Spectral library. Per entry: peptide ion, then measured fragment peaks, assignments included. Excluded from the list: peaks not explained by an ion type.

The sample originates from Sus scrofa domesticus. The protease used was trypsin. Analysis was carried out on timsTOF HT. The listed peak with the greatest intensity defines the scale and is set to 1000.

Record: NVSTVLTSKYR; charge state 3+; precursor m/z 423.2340
318.674 -> 43 y5-H2O++
338.180 -> 134 y2
384.219 -> 180 y6++
433.755 -> 81 y7++
466.268 -> 50 y3
475.275 -> 65 y8-H2O++
484.280 -> 91 y8++
527.789 -> 98 y9++
553.309 -> 333 y4
654.356 -> 1000 y5
749.428 -> 33 y6-H2O
767.445 -> 740 y6
866.511 -> 403 y7
Match confidence: 99%

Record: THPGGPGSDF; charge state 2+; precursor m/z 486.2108
302.641 -> 52 b7++
318.152 -> 40 b3-H2O
337.150 -> 82 b8-H2O++
357.138 -> 51 int PGSD
368.143 -> 63 y3
394.667 -> 66 b9-H2O++
403.670 -> 39 b9++
422.215 -> 52 a5
425.161 -> 34 y4
450.204 -> 218 b5
453.206 -> 309 int PGGPGS
522.226 -> 55 y5
586.270 -> 38 b7-H2O
604.282 -> 233 b7
673.302 -> 249 b8-H2O
691.318 -> 312 b8
715.308 -> 91 y8-H2O
733.316 -> 151 y8
788.337 -> 59 b9-H2O
806.344 -> 1000 b9
Match confidence: 99%